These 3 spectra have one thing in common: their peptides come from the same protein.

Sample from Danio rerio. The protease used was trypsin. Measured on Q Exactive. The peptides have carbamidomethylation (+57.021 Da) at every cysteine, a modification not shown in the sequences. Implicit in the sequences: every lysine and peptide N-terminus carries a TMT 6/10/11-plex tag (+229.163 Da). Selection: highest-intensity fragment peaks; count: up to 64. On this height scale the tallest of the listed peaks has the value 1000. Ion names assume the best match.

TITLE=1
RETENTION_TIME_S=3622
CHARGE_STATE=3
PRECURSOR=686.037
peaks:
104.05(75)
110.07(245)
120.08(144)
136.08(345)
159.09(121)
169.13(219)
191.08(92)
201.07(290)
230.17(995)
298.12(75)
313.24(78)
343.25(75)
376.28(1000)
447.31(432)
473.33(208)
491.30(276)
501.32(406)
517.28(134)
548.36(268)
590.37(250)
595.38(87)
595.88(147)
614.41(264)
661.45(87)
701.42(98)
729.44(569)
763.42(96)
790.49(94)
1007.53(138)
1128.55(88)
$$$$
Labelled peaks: 104.05 is imm. M; 136.08 is imm. Y; 230.17 is tag ion; 376.28 is y1; 447.31 is y2; 473.33 is a3; 501.32 is b3; 548.36 is y3; 614.41 is b4; 661.45 is y4; 729.44 is b5; 790.49 is y5; 1007.53 is b7
Interpretation: TGLIDYDQMELTAK
Posterior probability: 0.99

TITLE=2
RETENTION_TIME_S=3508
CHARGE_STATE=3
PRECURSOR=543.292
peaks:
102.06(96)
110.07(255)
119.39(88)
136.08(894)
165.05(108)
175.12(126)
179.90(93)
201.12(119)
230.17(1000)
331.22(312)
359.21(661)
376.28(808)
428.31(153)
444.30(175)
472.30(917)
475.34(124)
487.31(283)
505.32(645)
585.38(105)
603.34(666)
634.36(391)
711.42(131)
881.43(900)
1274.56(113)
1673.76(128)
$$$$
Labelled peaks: 102.06 is imm. E; 136.08 is imm. Y; 230.17 is tag ion; 331.22 is a1; 359.21 is b1; 376.28 is y1; 444.30 is a2; 472.30 is b2; 487.31 is y2-H2O; 505.32 is y2; 603.34 is b3; 634.36 is y3; 881.43 is b5
Interpretation: EIMYDLEEK
Posterior probability: 0.99

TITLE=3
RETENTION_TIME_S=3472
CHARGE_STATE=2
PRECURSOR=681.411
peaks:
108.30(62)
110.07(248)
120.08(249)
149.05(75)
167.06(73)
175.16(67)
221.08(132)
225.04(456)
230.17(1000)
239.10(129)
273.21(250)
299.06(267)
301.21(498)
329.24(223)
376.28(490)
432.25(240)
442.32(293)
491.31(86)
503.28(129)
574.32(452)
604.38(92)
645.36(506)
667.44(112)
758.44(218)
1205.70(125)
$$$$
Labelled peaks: 230.17 is tag ion; 273.21 is a1; 301.21 is b1; 376.28 is y1; 432.25 is b2; 491.31 is y2; 503.28 is b3; 574.32 is b4; 604.38 is y3; 645.36 is b5; 758.44 is b6
Interpretation: AMAAALLDK
Posterior probability: 0.99

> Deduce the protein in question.
glycine hydroxymethyltransferase (shmt2, A9LDD9).

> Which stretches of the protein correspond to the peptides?
TGLIDYDQMELTAK (190-203), EIMYDLEEK (294-302), AMAAALLDK (348-356).

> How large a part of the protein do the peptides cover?
Together they cover 32 out of 492 residues (7%).